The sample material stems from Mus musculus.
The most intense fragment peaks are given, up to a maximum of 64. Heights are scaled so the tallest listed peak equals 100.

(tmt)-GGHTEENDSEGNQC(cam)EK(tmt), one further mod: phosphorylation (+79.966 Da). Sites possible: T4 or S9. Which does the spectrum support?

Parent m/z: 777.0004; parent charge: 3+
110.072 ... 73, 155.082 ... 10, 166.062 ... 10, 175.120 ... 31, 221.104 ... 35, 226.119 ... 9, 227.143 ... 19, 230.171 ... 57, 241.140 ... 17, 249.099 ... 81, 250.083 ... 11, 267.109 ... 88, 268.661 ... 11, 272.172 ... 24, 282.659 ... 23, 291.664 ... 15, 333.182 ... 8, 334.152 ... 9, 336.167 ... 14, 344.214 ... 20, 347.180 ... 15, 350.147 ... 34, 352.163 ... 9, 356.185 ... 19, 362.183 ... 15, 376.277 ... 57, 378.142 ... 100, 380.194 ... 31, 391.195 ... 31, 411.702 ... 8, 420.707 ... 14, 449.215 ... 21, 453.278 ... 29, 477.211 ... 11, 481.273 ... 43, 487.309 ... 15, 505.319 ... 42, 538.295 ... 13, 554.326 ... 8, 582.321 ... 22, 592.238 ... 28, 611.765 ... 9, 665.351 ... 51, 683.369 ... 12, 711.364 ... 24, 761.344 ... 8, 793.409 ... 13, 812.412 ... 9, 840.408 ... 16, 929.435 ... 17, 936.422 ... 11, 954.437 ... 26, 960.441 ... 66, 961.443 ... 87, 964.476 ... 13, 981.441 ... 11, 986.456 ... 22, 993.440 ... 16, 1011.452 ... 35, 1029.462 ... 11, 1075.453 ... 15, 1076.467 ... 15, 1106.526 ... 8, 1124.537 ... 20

Putting the modification on S9 matches b5 2+ at 356.185, b4 at 582.321 and b5 at 711.364; putting it on T4 does not. The modification sits at S9, so the peptide is (tmt)-GGHTEENDS(ph)EGNQC(cam)EK(tmt).

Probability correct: 99%
Labelled peaks: 110.072 = imm(H); 230.171 = whole tag; 241.140 = b3 2+; 282.659 = b4-H2O 2+; 291.664 = b4 2+; 333.182 = y3 2+; 344.214 = b2; 347.180 = b5-H2O 2+; 356.185 = b5 2+; 376.277 = y1; 411.702 = b6-H2O 2+; 420.707 = b6 2+; 453.278 = a3; 481.273 = b3; 487.309 = y2-H2O; 505.319 = y2; 554.326 = a4; 582.321 = b4; 665.351 = y3; 683.369 = a5; 711.364 = b5; 793.409 = y4; 812.412 = a6; 840.408 = b6; 964.476 = y6